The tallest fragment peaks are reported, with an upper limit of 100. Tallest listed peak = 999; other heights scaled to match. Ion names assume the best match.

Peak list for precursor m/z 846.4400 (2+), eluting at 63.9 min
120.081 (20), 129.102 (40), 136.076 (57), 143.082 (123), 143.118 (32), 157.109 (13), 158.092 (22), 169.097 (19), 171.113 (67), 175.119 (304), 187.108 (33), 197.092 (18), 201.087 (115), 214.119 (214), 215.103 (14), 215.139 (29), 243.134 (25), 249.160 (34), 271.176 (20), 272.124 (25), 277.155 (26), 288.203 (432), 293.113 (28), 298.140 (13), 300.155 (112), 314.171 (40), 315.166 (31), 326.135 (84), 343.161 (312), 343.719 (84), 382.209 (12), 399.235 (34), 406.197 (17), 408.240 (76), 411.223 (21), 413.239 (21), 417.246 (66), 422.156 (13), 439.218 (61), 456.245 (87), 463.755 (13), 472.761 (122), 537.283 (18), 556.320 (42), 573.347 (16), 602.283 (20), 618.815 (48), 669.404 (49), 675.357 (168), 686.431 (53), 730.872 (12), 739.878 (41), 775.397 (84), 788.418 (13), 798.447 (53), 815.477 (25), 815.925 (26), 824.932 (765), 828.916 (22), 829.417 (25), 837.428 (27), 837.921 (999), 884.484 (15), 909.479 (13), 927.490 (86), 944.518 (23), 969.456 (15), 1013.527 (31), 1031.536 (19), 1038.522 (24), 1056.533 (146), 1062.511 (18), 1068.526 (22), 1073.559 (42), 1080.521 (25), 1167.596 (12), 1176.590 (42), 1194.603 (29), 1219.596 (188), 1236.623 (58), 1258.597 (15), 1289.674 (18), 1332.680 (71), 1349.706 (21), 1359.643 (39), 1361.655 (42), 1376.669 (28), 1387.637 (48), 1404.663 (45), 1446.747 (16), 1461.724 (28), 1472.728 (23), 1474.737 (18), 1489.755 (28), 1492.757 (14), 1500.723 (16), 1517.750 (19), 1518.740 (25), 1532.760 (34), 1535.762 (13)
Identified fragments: 175.119 [y1 +R], 288.203 [y2 +L], 417.246 [y3 +E], 573.347 [y4 +R], 686.431 [y5 +L], 815.477 [y6 +E], 408.240 [y6 2+], 944.518 [y7 +E], 472.761 [y7 2+], 1073.559 [y8 +E], 537.283 [y8 2+], 1236.623 [y9 +Y], 618.815 [y9 2+], 1349.706 [y10 +L], 675.357 [y10 2+], 739.878 [y11 2+ +E], 775.397 [y12 2+ +A], 143.082 [b1 +(+43.01)-V], 214.119 [b2 +A], 343.161 [b3 +E], 456.245 [b4 +L], 1404.663 [b11], 1517.750 [b12 +L], 157.109 [y1-H2O], 158.092 [y1-NH3], 271.176 [y2-NH3], 399.235 [y3-H2O], 556.320 [y4-NH3], 669.404 [y5-NH3], 798.447 [y6-NH3], 927.490 [y7-NH3], 463.755 [y7-H2O 2+], 1056.533 [y8-NH3], 1219.596 [y9-NH3], 1332.680 [y10-NH3], 1461.724 [y11-NH3], 730.872 [y11-H2O 2+], 1532.760 [y12-NH3], 1258.597 [b10-NH3], 1387.637 [b11-NH3], 1500.723 [b12-NH3], 315.166 [a3], 1376.669 [a11], 1489.755 [a12], 837.428 [precursor-H2O 2+], 837.921 [precursor-NH3 2+], 201.087 [int. AE], 215.139 [int. EL-CO], 243.134 [int. EL], 249.160 [int. LY-CO], 277.155 [int. LY], 293.113 [int. YE], 314.171 [int. AEL], 406.197 [int. ELY], 422.156 [int. YEE], 136.076 [imm. Y], 1518.740 [b12 isotope]
Interpretation: (+43.01)-VAELYEEELRELR
Confidence: 99%
Alternative assignments: none in contention
Modified residues: carbamylation on the N-terminus
Theoretical neutral mass: 1690.8526 Da
Precursor mass error: +7.6 ppm
Share of listed intensity explained: 71%
Bonds covered: 12 of 12
Source protein: Desmin (DES, P17661)
Taxon: Homo sapiens
Observed mass: 1690.865 Da
Order not fixed by the main ion series: none

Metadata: The sample was prepared from Homo sapiens. Conditions of this sample: clinical group: histologically normal; time: fetal; material: heart; extract: basic reversed-phase peptide fractionation; method: basic reversed-phase fractionation, LTQ Orbitrap Elite; fraction: 14. Protease used: trypsin. The fragments were produced by HCD.